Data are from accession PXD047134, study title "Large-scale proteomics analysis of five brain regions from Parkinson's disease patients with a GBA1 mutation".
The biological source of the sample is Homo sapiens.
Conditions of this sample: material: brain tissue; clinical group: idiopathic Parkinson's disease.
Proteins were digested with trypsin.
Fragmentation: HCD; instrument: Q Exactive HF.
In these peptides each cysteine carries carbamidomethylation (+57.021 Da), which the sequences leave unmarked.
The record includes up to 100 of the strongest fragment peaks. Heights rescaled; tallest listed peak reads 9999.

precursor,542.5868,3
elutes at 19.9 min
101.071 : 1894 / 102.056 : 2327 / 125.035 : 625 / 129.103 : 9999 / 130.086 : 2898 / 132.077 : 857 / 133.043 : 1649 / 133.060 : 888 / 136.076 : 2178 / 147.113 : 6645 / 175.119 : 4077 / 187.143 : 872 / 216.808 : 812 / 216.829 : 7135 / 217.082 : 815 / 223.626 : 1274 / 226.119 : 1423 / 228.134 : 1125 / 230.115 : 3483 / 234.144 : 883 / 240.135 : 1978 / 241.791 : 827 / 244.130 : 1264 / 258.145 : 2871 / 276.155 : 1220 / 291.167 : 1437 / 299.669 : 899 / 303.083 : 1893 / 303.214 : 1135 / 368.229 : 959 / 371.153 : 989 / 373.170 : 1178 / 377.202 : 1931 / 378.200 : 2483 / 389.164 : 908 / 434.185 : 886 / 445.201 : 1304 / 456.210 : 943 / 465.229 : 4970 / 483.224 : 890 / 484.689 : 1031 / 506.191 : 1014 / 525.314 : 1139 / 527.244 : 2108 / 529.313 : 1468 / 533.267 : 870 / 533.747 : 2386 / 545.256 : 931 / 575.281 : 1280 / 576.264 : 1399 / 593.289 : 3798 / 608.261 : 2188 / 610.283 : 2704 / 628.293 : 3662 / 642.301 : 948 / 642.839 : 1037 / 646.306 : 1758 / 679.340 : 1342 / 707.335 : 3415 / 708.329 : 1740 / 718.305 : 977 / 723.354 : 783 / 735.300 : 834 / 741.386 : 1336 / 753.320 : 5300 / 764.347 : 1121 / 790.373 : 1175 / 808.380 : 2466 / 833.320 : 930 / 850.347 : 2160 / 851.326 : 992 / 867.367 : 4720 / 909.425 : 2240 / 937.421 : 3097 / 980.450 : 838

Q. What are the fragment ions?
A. y1 +K at 147.113 | y2 +S at 234.144 | y3 +G at 291.167 | y4 +S at 378.200 | y5 +S at 465.229 | y6 +Q at 593.289 | y7 +C at 753.320 | y8 +N at 867.367 | y8++ at 434.185 | y9 +L at 980.450 | b2 +EK at 258.145 | b3 +D at 373.170 | b5 +TA at 545.256 | b6 +T at 646.306 | y1-H2O at 129.103 | y1-NH3 at 130.086 | y6-H2O at 575.281 | y6-NH3 at 576.264 | y7-H2O at 735.300 | y8-NH3 at 850.347 | b2-H2O at 240.135 | b4-H2O at 456.210 | b5-H2O at 527.244 | b6-H2O at 628.293 | b7-H2O at 741.386 | a1 at 102.056 | internal DT at 217.082 | internal LN at 228.134 | internal KD at 244.130 | internal DTAT at 389.164 | immonium Q at 101.071 | immonium C(cam) at 133.043

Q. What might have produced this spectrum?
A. EKDTATLNCQSSGSK [confident]

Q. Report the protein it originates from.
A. Cell adhesion molecule 3 (CADM3, Q8N126), residues 144 to 158.